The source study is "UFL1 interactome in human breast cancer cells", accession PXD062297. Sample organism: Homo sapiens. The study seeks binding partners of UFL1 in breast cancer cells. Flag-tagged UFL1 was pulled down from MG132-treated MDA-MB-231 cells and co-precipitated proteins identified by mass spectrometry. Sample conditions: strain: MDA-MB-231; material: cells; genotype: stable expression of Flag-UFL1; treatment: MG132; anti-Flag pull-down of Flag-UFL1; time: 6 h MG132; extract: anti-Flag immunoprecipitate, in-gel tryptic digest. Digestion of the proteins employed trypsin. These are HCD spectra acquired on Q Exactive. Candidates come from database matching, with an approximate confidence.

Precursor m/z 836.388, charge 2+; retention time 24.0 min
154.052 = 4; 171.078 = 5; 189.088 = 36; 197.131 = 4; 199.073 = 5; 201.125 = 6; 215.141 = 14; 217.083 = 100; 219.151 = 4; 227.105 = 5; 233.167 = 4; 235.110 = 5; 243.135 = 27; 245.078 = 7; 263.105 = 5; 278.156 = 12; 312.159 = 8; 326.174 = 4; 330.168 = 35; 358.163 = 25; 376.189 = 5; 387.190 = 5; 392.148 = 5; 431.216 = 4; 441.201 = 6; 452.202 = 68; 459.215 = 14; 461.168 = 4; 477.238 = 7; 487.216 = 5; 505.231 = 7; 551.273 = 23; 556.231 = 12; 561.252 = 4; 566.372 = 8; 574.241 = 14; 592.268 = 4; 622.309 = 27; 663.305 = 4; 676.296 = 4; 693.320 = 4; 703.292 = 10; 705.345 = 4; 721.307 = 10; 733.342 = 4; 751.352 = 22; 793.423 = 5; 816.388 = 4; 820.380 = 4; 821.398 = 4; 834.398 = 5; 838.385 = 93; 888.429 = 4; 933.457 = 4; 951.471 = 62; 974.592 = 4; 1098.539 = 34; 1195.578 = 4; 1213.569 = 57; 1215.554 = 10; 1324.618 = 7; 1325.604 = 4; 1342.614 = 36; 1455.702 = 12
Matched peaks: 189.088: a2 | 199.073: b2-H2O | 201.125: internal-LS | 215.141: internal-EL-CO | 217.083: b2 | 235.110: internal-DF-CO | 243.135: internal-EL | 245.078: internal-ED | 263.105: internal-DF | 278.156: y2 | 312.159: b3-H2O | 330.168: b3 | 358.163: internal-LED | 376.189: internal-DFL | 387.190: internal-SEAV | 392.148: internal-EDF | 431.216: a4 | 441.201: b4-H2O | 452.202: y3 | 459.215: b4 | 477.238: internal-FLSE | 505.231: internal-LEDF | 551.273: y4 | 556.231: b5-H2O | 574.241: b5 | 622.309: y5 | 703.292: b6-H2O | 721.307: b6 | 733.342: y6-H2O | 751.352: y6 | 816.388: b7-H2O | 820.380: y7-H2O | 834.398: b7 | 838.385: y7 | 933.457: y8-H2O | 951.471: y8 | 1098.539: y9 | 1213.569: y10 | 1342.614: y11 | 1455.702: y12
Possible sequences:
* SELEDFLSEAVC(pam)MK [highly likely]
Molecular formula: C71H114N16O26S2
Calculated mass: 1670.7532 Da
Explained intensity: 88%
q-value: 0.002
Protein match: Tyrosine-protein kinase receptor UFO (AXL, P30530)
Protein positions: 577-590
Species: Homo sapiens
Order not fixed by the main ion series: S1-E2, M13-K14